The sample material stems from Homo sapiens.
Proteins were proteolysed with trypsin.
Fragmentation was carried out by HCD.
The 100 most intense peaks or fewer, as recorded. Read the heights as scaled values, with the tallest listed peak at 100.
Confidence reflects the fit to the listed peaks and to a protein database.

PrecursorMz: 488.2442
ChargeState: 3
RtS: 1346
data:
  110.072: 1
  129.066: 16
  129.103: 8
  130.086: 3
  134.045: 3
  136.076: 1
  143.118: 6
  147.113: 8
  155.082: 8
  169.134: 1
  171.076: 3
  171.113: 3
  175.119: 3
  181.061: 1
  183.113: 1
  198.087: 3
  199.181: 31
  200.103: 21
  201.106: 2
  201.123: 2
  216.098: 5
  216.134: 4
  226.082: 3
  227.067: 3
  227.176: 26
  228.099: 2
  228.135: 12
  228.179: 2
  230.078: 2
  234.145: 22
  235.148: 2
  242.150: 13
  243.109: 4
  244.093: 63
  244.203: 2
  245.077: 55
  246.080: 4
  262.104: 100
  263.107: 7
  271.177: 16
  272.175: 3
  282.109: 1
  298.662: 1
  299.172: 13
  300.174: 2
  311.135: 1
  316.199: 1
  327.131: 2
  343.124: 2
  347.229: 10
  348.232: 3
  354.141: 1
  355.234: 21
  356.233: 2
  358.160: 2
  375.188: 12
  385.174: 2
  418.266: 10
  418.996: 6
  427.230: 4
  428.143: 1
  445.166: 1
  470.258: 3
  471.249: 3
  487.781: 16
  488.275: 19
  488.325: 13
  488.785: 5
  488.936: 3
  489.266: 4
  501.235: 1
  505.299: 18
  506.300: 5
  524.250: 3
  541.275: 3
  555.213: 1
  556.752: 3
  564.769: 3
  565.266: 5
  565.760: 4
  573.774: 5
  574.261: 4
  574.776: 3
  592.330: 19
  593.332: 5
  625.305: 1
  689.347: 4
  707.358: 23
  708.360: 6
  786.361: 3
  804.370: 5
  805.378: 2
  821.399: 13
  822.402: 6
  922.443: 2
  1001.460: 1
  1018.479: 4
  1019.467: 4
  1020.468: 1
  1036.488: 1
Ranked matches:
- AGAVQNTNDSSALSK | 0.99
Chemical formula: C58H99N19O25
Calculated mass: 1461.7059 Da
Precursor mass error: +3.3 ppm
Taxon: Homo sapiens
Measured neutral mass: 1461.711 Da
Stretches of unproven order: A1-G2
Explained peaks: 147.113: y(1) +K; 234.145: y(2) +S; 347.229: y(3) +L; 418.266: y(4) +A; 505.299: y(5) +S; 592.330: y(6) +S; 707.358: y(7) +D; 821.399: y(8) +N; 922.443: y(9) +T; 1036.488: y(10) +N; 129.066: b(2) +AG; 200.103: b(3) +A; 299.172: b(4) +V; 427.230: b(5) +Q; 541.275: b(6) +N; 129.103: y(1)-H2O; 130.086: y(1)-NH3; 216.134: y(2)-H2O; 201.123: y(4)-NH3(2+); 689.347: y(7)-H2O; 804.370: y(8)-NH3; 1018.479: y(10)-H2O; 1019.467: y(10)-NH3; 573.774: y(11)-H2O(2+); 574.261: y(11)-NH3(2+); 524.250: b(6)-NH3; 271.177: a(4); 228.135: int(GAV); 445.166: int(NTND); 201.106: b(3) M+1; 235.148: y(2) M+1; 300.174: b(4) M+1; 348.232: y(3) M+1; 506.300: y(5) M+1; 593.332: y(6) M+1; 708.360: y(7) M+1; 805.378: y(8)-NH3 M+1; 822.402: y(8) M+1; 1020.468: y(10)-NH3 M+1